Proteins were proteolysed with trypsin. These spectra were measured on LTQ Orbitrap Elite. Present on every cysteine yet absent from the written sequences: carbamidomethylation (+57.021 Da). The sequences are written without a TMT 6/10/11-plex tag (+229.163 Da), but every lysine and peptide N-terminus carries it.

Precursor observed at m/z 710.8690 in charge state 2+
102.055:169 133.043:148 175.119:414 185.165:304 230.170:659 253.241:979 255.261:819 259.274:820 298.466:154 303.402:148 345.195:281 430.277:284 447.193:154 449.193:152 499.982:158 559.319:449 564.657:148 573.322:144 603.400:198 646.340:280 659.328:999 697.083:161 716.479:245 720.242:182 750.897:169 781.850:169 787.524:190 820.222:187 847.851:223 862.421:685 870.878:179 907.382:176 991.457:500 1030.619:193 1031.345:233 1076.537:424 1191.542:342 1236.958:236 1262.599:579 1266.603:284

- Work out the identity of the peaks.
  102.06 imm E | 175.12 y1 | 230.17 whole tag | 345.20 b1 | 430.28 y4 | 559.32 y5 | 646.34 b4 | 862.42 b6 | 991.46 b7 | 1076.54 y10

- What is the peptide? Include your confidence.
  DMGITDEALAR
Certainty: 0.98
Competing matches: n/a